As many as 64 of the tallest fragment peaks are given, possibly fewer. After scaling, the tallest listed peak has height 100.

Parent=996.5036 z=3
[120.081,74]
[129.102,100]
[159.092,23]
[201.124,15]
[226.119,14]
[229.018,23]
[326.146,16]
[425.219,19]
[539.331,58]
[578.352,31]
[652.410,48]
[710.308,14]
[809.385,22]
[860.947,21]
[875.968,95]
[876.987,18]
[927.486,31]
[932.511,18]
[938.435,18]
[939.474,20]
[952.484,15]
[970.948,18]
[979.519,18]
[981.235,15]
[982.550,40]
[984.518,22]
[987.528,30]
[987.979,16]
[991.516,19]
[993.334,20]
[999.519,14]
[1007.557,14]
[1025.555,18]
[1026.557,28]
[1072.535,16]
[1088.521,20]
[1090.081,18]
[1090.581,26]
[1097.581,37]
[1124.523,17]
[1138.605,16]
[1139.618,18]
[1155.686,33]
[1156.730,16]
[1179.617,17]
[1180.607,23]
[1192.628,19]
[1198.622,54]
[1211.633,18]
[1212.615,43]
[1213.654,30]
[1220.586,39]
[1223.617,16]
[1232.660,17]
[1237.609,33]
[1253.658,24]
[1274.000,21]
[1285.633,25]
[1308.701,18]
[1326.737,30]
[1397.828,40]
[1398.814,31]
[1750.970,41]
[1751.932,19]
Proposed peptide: KN[-17.0265]SSYFVEWIPNNVKTAVC[+57.0215]DIPPRGL
Estimated confidence: likely
Measured neutral mass: 2986.489 Da
Assigned peaks: 120.081 [immonium F], 159.092 [immonium W], 226.119 [b2], 326.146 [int. PNN], 425.219 [int. PNNV], 539.331 [y5], 652.410 [y6], 710.308 [b6], 809.385 [b7], 875.968 [y16++], 927.486 [y8], 932.511 [y17++], 938.435 [b8], 1025.555 [y18++], 1026.557 [y9], 1090.081 [y19++], 1090.581 [y19++ 13C], 1097.581 [y10], 1124.523 [b9], 1139.618 [y20++], 1180.607 [y11-H2O], 1198.622 [y11], 1220.586 [b10-NH3], 1237.609 [b10], 1308.701 [y12-H2O], 1326.737 [y12]

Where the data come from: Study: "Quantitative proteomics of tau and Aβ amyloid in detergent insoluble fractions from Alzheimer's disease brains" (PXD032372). Sample organism: Homo sapiens. Sample conditions: material: frontal cortex; clinical group: Alzheimer's disease. The proteins were cleaved with Lys-N. Which instrument and fragmentation? Orbitrap Eclipse and HCD.